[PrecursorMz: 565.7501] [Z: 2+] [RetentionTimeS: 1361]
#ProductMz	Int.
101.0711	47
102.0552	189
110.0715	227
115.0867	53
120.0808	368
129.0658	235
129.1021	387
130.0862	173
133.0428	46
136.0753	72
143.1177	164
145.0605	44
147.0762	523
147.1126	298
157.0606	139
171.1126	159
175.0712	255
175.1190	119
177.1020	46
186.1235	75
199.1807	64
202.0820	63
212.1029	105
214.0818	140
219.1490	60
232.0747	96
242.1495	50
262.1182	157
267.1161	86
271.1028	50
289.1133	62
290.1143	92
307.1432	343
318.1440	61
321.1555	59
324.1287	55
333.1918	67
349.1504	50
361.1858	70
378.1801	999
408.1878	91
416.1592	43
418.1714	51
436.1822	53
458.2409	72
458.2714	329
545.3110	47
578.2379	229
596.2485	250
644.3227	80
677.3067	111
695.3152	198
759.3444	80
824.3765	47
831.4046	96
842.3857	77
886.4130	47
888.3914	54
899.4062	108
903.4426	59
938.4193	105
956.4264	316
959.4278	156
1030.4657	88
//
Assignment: SSGGFVW(diox)AC(cam)K 0.90
Matched intensity: 63%; Bond coverage: 8 of 9; Species: Homo sapiens; Order not shown by the fragments: none
Annotation:
m/z 147.1126: y1
m/z 307.1432: y2
m/z 378.1801: y3
m/z 596.2485: y4
m/z 695.3152: y5
m/z 842.3857: y6
m/z 899.4062: y7
m/z 956.4264: y8
m/z 175.0712: b2
m/z 289.1133: b4
m/z 436.1822: b5
m/z 129.1021: y1-H2O
m/z 130.0862: y1-NH3
m/z 290.1143: y2-NH3
m/z 578.2379: y4-H2O
m/z 157.0606: b2-H2O
m/z 214.0818: b3-H2O
m/z 271.1028: b4-H2O
m/z 418.1714: b5-H2O
m/z 147.0762: a2
m/z 408.1878: a5
m/z 145.0605: int(SG)
m/z 202.0820: int(SGG)
m/z 232.0747: int(AC(cam))
m/z 262.1182: int(GGF)
m/z 318.1440: int(VW(diox))
m/z 349.1504: int(SGGF)
m/z 361.1858: int(GGFV)
m/z 120.0808: immonium F
m/z 133.0428: immonium C(cam)

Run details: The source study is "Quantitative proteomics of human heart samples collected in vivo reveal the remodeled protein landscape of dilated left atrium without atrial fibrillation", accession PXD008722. The biological material was derived from Homo sapiens. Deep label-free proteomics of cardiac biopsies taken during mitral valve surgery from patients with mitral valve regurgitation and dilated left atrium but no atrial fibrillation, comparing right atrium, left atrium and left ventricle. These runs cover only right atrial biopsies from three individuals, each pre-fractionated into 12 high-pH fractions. Sample conditions: material: right atrium biopsy; clinical group: mitral valve regurgitation; fraction: 10. The digestion used trypsin. The instrument was Q Exactive, and the fragmentation method was HCD.